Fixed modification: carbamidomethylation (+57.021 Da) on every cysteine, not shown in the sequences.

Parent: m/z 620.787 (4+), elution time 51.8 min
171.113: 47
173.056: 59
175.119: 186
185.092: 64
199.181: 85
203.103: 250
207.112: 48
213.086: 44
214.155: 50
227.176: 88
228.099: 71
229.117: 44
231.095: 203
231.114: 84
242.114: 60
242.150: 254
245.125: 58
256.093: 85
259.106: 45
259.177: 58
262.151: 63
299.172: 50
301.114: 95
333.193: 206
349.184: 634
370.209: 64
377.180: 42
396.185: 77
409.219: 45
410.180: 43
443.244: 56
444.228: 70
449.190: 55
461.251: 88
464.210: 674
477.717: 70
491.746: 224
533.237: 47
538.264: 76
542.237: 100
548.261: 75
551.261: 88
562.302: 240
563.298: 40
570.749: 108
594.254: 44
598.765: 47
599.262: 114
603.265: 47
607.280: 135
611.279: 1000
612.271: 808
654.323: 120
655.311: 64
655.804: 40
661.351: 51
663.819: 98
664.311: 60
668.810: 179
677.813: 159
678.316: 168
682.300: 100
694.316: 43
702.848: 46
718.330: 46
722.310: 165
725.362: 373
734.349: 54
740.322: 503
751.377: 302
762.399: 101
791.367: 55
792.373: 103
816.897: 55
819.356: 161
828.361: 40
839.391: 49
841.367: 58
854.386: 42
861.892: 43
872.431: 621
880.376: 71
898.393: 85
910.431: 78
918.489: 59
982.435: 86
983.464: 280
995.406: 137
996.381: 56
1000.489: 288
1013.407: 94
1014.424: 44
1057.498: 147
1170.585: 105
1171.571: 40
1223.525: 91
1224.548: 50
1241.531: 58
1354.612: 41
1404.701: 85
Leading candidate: GDQLHMHYTGTLLDGTEFDSSR
Confidence in the match: firm
Formula: C105H158N30O38S
Ion assignments: y1 (175.119) | y2 (262.151) | y3 (349.184) | y4 (464.210) | y5 (611.279) | y6 (740.322) | y7 (841.367) | y8 (898.393) | y9 (1013.407) | b2 (173.056) | b3 (301.114) | b5 (551.261) | b6 (682.300) | b7 (819.356) | b7 2+ (410.180) | b8 (982.435) | b9 2+ (542.237) | b10 2+ (570.749) | b11 (1241.531) | b12 (1354.612) | b12 2+ (677.813) | b13 2+ (734.349) | y2-NH3 (245.125) | y5-NH3 (594.254) | y6-H2O (722.310) | y8-H2O (880.376) | y9-H2O (995.406) | y9-NH3 (996.381) | b4-H2O (396.185) | b11-H2O (1223.525) | b11-H2O 2+ (612.271) | b12-H2O 2+ (668.810) | b13-H2O 2+ (725.362) | b16-H2O 2+ (861.892) | a7 (791.367) | internal LL-CO (199.181) | internal LL (227.176) | internal LD (229.117) | b12 2+ M+1 (678.316)
Probably mixed in: AGIQFYTQWK [z=2] - b3 (242.150) | y2 (333.193) | b4 (370.209) | y3 (461.251) | y4 (562.302) | y6 (872.431) | y7 (1000.489)

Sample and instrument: Digest: trypsin. The fragmentation method was HCD.